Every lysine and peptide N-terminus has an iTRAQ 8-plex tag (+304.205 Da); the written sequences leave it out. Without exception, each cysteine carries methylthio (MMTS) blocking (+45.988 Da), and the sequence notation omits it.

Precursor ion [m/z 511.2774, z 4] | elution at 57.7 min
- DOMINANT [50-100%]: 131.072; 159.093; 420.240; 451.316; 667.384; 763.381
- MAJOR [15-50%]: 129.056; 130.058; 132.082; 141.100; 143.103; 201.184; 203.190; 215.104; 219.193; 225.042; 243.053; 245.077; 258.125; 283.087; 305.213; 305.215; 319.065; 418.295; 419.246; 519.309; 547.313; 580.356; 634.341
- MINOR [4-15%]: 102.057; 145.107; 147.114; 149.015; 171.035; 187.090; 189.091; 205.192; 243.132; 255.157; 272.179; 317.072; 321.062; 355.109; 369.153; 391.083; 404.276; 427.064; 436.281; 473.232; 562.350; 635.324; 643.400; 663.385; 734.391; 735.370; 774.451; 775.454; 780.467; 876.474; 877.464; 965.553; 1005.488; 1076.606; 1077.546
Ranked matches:
1. DVDEIEAWISEK [confident]
Calculated mass: 2041.0829 Da | Precursor mass error: -1.2 ppm | Explained intensity: 36% | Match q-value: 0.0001 | From protein: Spectrin alpha chain, non-erythrocytic 1 (SPTAN1, Q13813) | Species: Homo sapiens
What each peak is:
ion	m/z
immonium W	159.09
tag ion	305.21
b1	420.24
y1	451.32
b2	519.31
y2-H2O	562.35
y2	580.36
b3	634.34
y3	667.38
b4	763.38
y4	780.47
b5	876.47
b6	1005.49

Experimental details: Sample origin: Homo sapiens. Recorded for this sample: strain: Calu-3; material: cells. Digestion: trypsin. Spectrometer: TripleTOF 5600.